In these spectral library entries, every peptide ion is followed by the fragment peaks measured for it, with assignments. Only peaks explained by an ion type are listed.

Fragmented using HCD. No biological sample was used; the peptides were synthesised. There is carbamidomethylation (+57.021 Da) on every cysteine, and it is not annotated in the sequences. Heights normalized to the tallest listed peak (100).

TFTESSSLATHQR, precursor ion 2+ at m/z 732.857
175.119 5.9 = y1
221.128 16.5 = a2
231.097 3.0 = int(TE)
249.123 15.1 = b2
303.176 8.3 = y2
332.159 2.4 = b3-18
350.170 7.3 = b3
440.236 11.5 = y3
461.201 6.1 = b4-18
479.216 5.4 = b4
493.752 4.2 = y9^2
541.286 18.0 = y4
548.239 3.4 = b5-18
558.274 10.3 = y10^2
566.243 3.6 = b5
599.798 5.9 = y11-18^2
608.799 70.4 = y11^2
612.320 20.8 = y5
635.265 3.7 = b6-18
682.332 6.8 = y12^2
723.853 100.0 = precursor-18^2
725.400 9.7 = y6
812.438 15.4 = y7
835.385 5.3 = b8-18
853.390 4.5 = b8
899.465 21.2 = y8
986.497 20.8 = y9
1115.541 10.3 = y10
1162.531 6.4 = b11
1216.597 20.0 = y11
1290.590 4.7 = b12
Confidence: firm

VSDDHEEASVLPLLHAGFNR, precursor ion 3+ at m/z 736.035
187.107 6.8 = b2
351.176 8.8 = y6^2
407.721 7.0 = y7^2
493.253 10.5 = y4
512.787 44.8 = y9^2
564.291 13.9 = y5
569.331 10.2 = y10^2
591.770 8.7 = b11^2
635.659 10.1 = y17^3
640.297 11.2 = b12^2
674.004 12.5 = y18^3
696.838 8.0 = b13^2
697.339 9.3 = b13^2 M+1
701.353 27.3 = y6
703.014 9.6 = y19^3
730.039 100.0 = precursor-18^3
753.380 7.3 = b14^2
762.420 8.9 = y14^2
814.429 7.8 = y7
821.904 16.5 = b15^2
826.941 6.4 = y15^2
857.426 15.6 = b16^2
895.471 6.7 = y16^2
1024.570 26.3 = y9
1069.445 9.9 = b10
1182.532 17.6 = b11
Confidence: firm

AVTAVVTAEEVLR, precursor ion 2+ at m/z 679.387
143.118 9.6 = a2
171.113 15.9 = b2
173.092 3.8 = int(TA)
175.119 13.1 = y1
254.150 4.7 = b3-18
272.160 22.5 = b3
288.203 9.5 = y2
325.187 26.2 = b4-18
343.197 45.3 = b4
371.229 7.0 = int(VTAV)
387.271 5.7 = y3
414.271 12.2 = a5
424.255 13.4 = b5-18
442.266 72.0 = b5
508.292 3.9 = y9^2
516.314 9.7 = y4
523.325 7.7 = b6-18
541.335 33.4 = b6
585.329 5.7 = y11-18^2
594.335 29.8 = y11^2
624.370 6.6 = b7-18
642.382 15.2 = b7
645.356 30.5 = y5
695.409 10.0 = b8-18
713.419 6.3 = b8
716.393 37.9 = y6
817.441 82.3 = y7
916.510 100.0 = y8
1015.578 32.5 = y9
1070.573 4.1 = b11
1086.615 13.7 = y10
1187.661 15.0 = y11
Confidence: firm

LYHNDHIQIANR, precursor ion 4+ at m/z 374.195
110.071 2.0 = immonium H
136.076 3.3 = immonium Y
175.119 6.5 = y1
180.603 2.2 = y3^2
237.145 1.8 = y4^2
242.150 2.0 = int(IQ)
249.160 4.5 = a2
272.135 8.2 = y2-17
273.135 2.0 = int(YH-28)
289.162 54.4 = y2
301.129 5.8 = int(YH)
341.166 8.0 = b8^3
343.172 2.9 = y3-17
357.716 2.8 = y6^2
360.199 64.8 = y3
369.939 6.7 = precursor-17^4
370.188 6.8 = precursor-17^4 M+1
390.674 17.0 = b6^2
406.542 14.0 = y10^3
414.213 2.4 = b3
447.216 13.5 = b7^2
460.897 78.1 = y11^3
473.283 18.8 = y4
502.735 3.3 = b8-17^2
504.194 1.8 = int(HNDH)
511.246 100.0 = b8^2
532.273 2.0 = y9-17^2
540.780 10.2 = y9^2
559.275 5.3 = b9-17^2
567.788 16.6 = b9^2
584.314 5.0 = y5-17
601.342 7.5 = y5
609.314 2.9 = y10^2
780.342 8.9 = b6
893.424 5.5 = b7
Confidence: firm